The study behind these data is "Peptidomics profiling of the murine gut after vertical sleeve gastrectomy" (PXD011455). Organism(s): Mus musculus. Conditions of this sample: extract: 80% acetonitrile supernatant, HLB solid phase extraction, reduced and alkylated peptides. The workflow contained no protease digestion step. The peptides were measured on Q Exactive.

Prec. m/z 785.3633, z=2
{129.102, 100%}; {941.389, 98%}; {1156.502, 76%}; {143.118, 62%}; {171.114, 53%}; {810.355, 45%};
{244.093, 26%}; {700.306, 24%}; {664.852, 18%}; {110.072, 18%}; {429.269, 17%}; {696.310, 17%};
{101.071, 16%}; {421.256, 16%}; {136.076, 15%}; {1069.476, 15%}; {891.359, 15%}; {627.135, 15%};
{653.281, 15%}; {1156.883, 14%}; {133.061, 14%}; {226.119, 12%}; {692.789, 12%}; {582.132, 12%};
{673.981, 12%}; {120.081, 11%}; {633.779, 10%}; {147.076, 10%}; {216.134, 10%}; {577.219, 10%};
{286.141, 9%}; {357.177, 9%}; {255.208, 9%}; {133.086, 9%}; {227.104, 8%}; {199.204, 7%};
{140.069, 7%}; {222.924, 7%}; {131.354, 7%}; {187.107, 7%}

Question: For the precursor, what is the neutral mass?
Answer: 1568.712 Da, where the mass equals 2 times (m/z − 1.00728).

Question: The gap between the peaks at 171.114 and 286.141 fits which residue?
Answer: Measured gap 115.027 versus residue mass 115.027: a match to aspartate (D).

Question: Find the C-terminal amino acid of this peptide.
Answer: Phenylalanine (F)

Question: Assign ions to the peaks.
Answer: 421.256 is y3 | 696.310 is y5 | 810.355 is y6 | 941.389 is y7 | 1069.476 is y8 | 1156.502 is y9 | 700.306 is y11(2+) | 171.114 is b2 | 286.141 is b3 | 653.281 is b11(2+) | 633.779 is y10-18(2+) | 143.118 is a2 | 216.134 is int(SK) | 244.093 is int(DQ) | 357.177 is int(LDQ) | 101.071 is imm Q | 120.081 is imm F

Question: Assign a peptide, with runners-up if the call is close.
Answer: GLDQSKMNC[+57.0215]DRVF (99%)